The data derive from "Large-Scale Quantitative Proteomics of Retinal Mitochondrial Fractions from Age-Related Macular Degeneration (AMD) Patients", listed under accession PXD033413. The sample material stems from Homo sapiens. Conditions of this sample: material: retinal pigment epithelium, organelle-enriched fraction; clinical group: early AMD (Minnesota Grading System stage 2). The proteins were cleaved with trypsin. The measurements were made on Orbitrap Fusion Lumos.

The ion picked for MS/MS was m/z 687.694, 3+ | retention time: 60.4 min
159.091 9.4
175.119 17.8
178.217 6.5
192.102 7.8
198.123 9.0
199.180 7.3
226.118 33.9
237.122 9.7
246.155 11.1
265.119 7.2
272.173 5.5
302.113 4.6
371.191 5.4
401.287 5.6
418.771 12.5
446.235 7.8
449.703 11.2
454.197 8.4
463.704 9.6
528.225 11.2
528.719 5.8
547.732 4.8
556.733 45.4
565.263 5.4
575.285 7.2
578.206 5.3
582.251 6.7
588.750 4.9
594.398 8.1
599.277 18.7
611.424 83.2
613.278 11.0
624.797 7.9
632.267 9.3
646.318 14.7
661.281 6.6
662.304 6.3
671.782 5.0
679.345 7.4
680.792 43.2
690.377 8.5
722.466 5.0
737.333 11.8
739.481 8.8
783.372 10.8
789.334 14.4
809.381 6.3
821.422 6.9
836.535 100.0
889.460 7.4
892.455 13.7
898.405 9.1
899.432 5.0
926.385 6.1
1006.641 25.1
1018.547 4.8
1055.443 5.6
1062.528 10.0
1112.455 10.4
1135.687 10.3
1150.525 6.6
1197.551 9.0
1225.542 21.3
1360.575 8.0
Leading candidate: YTC[Carbamidomethyl]HVQHEGLPQPLILR
Est. probability: 99%
Formula: C92H145N27O25S; Monoisotopic mass: 2060.0626 Da; Bond coverage: 11 of 16; Source protein: HLA class I histocompatibility antigen, alpha chain F (HLA-F, P30511); Organism: Homo sapiens; Observed mass: 2060.060 Da
Peak identities:
| m/z | ion |
|---|---|
| 175.119 | y1 |
| 401.287 | y3 |
| 611.424 | y5 |
| 739.481 | y6 |
| 836.535 | y7 |
| 418.771 | y7^2 |
| 1006.641 | y9 |
| 1135.687 | y10 |
| 265.119 | b2 |
| 661.281 | b5 |
| 789.334 | b6 |
| 926.385 | b7 |
| 463.704 | b7^2 |
| 1055.443 | b8 |
| 528.225 | b8^2 |
| 1112.455 | b9 |
| 556.733 | b9^2 |
| 1225.542 | b10 |
| 613.278 | b10^2 |
| 594.398 | y5-NH3 |
| 722.466 | y6-NH3 |
| 547.732 | b9-H2O^2 |
| 237.122 | a2 |
| 1197.551 | a10 |
| 198.123 | int(PQ-CO) |
| 226.118 | int(PQ) |
Probable second peptide in the scan: MDKEETKDWILPSDYDHAEAEAR, charge 4, m/z 688.06; its peaks: y2 246.155, y4 446.235, y6 646.318, y7 783.372, y8 898.405, y12 1360.575